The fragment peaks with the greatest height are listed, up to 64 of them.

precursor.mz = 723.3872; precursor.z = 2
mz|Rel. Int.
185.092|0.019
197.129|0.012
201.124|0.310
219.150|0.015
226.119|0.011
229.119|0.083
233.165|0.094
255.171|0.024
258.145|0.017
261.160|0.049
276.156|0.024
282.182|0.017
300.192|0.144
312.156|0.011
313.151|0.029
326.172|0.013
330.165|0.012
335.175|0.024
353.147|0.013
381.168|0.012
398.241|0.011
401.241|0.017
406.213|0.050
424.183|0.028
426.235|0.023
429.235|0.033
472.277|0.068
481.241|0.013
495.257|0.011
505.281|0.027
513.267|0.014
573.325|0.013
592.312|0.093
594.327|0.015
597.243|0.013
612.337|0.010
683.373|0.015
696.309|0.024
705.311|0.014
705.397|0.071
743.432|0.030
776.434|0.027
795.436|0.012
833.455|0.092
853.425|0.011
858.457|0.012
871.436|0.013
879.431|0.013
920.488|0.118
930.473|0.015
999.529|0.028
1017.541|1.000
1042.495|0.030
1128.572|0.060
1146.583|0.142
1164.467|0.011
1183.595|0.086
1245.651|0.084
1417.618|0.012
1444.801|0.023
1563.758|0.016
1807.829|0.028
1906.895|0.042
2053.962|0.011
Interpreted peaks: [(1017.541, "y11+"), (201.124, "b2+"), (300.192, "b3+"), (1146.583, "y12+"), (920.488, "y10+"), (592.312, "y6+"), (833.455, "y9+"), (1245.651, "y13+"), (229.119, "VE internal"), (705.397, "y7+"), (1128.572, "y12-H2O+"), (406.213, "y4+"), (429.235, "b4+"), (313.151, "PSGA internal"), (999.529, "y11-H2O+"), (505.281, "y5+"), (776.434, "y8+"), (335.175, "y3+"), (426.235, "PSGAL internal"), (185.092, "PS internal"), (258.145, "SVA internal"), (401.241, "a4+"), (282.182, "b3-H2O+"), (513.267, "PSGALS internal"), (326.172, "VEP internal")]
ID: SIVEPSGALSVAGMK
Confidence: 99%
Molecular formula: C62H108N16O21S | Monoisotopic mass: 1444.7596 Da | Cleavages seen: 11 of 14 | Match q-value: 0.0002

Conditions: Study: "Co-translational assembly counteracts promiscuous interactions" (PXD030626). The sample was sourced from Saccharomyces cerevisiae. Conditions of this sample: material: affinity pull-down eluate. The peptides come from proteins digested with trypsin. MS/MS acquired on Orbitrap Fusion Lumos. These are deconvoluted peaks, so an ion of higher charge, the precursor included, can appear at its 1+ m/z.